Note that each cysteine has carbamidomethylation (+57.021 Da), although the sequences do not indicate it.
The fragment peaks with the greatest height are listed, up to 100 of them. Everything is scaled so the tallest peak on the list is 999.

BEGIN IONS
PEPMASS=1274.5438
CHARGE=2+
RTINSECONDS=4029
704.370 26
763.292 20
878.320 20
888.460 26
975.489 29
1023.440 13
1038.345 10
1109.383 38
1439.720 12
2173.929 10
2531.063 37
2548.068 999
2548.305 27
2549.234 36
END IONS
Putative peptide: ASDTECVDCAPGFYSPSGLNCIK
Assignment confidence: 0.90
Could also be: n/a
Molecular formula: C106H162N28O39S3
Theoretical neutral mass: 2547.0716 Da
Precursor error: +0.6 ppm
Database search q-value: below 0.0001
Annotation:
704.37,y6
763.29,b7
878.32,b8
888.46,y8
975.49,y9
1038.35,b9
1109.38,b10
2173.93,y19
2548.07,prec

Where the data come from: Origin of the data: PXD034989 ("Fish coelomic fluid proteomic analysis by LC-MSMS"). Proteins were subjected to digestion with trypsin. Instrument = timsTOF Pro.